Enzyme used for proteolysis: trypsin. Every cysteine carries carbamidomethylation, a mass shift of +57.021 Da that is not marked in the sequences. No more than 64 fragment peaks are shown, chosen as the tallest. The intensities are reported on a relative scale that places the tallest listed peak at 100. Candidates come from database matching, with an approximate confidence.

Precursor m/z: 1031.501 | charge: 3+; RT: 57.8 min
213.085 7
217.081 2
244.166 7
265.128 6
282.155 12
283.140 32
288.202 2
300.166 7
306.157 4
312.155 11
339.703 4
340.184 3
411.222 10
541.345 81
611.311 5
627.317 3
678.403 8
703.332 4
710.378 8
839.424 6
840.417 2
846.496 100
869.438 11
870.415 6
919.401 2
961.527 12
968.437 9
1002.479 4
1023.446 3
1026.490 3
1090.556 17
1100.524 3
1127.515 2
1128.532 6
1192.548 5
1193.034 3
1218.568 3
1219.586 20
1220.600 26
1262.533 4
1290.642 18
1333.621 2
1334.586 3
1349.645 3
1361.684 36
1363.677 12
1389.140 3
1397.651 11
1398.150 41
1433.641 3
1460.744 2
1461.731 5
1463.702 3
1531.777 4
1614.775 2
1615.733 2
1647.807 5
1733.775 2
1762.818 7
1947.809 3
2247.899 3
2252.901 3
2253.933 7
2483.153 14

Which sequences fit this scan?
NGKPDVVEYSEIDDAVAAEEDPAHPGVLR
Probability: 99%

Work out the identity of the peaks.
288.202 is y2, 541.345 is y5, 678.403 is y6, 339.703 is y6++, 846.496 is y8, 961.527 is y9, 1090.556 is y10, 1219.586 is y11, 1290.642 is y12, 1361.684 is y13, 1460.744 is y14, 1531.777 is y15, 1127.515 is y21++, 300.166 is b3, 611.311 is b6, 306.157 is b6++, 710.378 is b7, 839.424 is b8, 1002.479 is b9, 1218.568 is b11, 282.155 is b3-H2O, 283.140 is b3-NH3, 1615.733 is b15-NH3, 213.085 is internal PD, 217.081 is internal SE, 312.155 is internal PDV, 411.222 is internal PDVV, 703.332 is internal PDVVEY, 1220.600 is y11 13C

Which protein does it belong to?
UDP-N-acetylglucosamine diphosphorylase (SMACR_12608, A0A8S9A7S6), residues 305 to 333.

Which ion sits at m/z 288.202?
The signal at m/z 288.202 is annotated y2: the last 2 residues (LR), charge 1+.

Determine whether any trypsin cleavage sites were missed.
There are none.

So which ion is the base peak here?
m/z 846.496, ion y8, the last 8 residues (PAHPGVLR), charge 1+.